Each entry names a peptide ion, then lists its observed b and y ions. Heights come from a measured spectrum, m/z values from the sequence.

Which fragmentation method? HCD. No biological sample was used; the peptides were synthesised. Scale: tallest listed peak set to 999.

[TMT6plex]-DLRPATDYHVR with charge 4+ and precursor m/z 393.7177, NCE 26
BEGIN PEAKS
[175.119,70] [y1]
[206.127,270] [y3++]
[274.187,250] [y2]
[287.658,519] [y4++]
[307.695,70] [b3++]
[320.163,10] [y8+++]
[345.197,450] [b1]
[391.740,20] [b5++]
[395.696,10] [y6++]
[409.891,440] [y10+++]
[411.246,220] [y3]
[442.264,30] [b6++]
[458.281,20] [b2]
[479.741,40] [y8++]
[499.777,999] [b7++]
[574.310,40] [y4]
[581.309,120] [b8++]
[689.337,30] [y5]
[790.384,20] [y6]
[861.421,20] [y7]
END PEAKS

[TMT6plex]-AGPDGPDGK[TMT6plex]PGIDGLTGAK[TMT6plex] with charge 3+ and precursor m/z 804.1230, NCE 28
BEGIN PEAKS
[570.308,599] [b4]
[627.348,400] [b9++]
[775.488,400] [y6]
[786.480,799] [y12++]
[818.441,599] [b13++]
[839.410,400] [b7]
[921.030,999] [y15++]
END PEAKS

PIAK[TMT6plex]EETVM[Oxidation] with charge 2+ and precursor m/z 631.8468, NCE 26
BEGIN PEAKS
[166.053,989] [y1]
[211.144,380] [b2]
[265.122,609] [y2]
[282.181,190] [b3]
[320.223,160] [b4++]
[366.169,290] [y3]
[384.744,220] [b5++]
[449.266,579] [b6++]
[495.212,80] [y4]
[499.790,999] [b7++]
[526.778,70] [y7++]
[549.324,929] [b8++]
[583.320,70] [y8++]
[624.255,70] [y5]
[639.439,669] [b4]
[897.524,799] [b6]
[981.512,240] [y6]
[998.572,689] [b7]
[1052.550,799] [y7]
[1097.640,519] [b8]
[1165.634,70] [y8]
END PEAKS

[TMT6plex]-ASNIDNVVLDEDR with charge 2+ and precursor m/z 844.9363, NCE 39
BEGIN PEAKS
[175.119,999] [y1]
[290.146,460] [y2]
[301.207,360] [b1]
[388.239,190] [b2]
[419.188,819] [y3]
[423.222,10] [y7++]
[502.282,360] [b3]
[534.215,100] [y4]
[615.366,120] [b4]
[647.299,70] [y5]
[730.393,360] [b5]
[746.368,60] [y6]
[844.436,350] [b6]
[845.436,559] [y7]
[943.505,190] [b7]
[959.479,280] [y8]
[1042.573,80] [b8]
[1074.506,50] [y9]
[1155.657,20] [b9]
[1187.590,20] [y10]
[1270.684,40] [b10]
[1301.633,10] [y11]
[1388.665,40] [y12]
[1514.754,10] [b12]
END PEAKS

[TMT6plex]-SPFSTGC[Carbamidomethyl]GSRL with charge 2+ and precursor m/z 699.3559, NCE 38
BEGIN PEAKS
[132.102,20] [y1]
[288.203,70] [y2]
[317.202,999] [b1]
[375.235,20] [y3]
[414.255,20] [b2]
[432.257,80] [y4]
[541.258,40] [y10++]
[561.323,180] [b3]
[592.287,30] [y5]
[633.809,140] [b10++]
[648.355,180] [b4]
[649.309,90] [y6]
[749.403,100] [b5]
[750.356,80] [y7]
[806.425,120] [b6]
[837.388,180] [y8]
[966.455,80] [b7]
[984.457,90] [y9]
[1023.477,50] [b8]
[1081.510,609] [y10]
END PEAKS

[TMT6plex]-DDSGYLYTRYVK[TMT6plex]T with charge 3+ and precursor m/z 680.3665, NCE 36
BEGIN PEAKS
[120.066,17] [y1]
[345.197,457] [b1]
[448.282,102] [y5++]
[460.224,999] [b2]
[477.323,677] [y2]
[498.806,85] [y6++]
[547.256,85] [b3]
[576.392,372] [y3]
[580.337,68] [y7++]
[604.278,406] [b4]
[650.822,288] [b9++]
[732.354,68] [b10++]
[739.455,423] [y4]
[746.922,68] [y10++]
[767.341,745] [b5]
[781.888,68] [b11++]
[790.438,593] [y11++]
[847.951,271] [y12++]
[880.425,559] [b6]
[1043.488,135] [b7]
[1159.667,17] [y7]
END PEAKS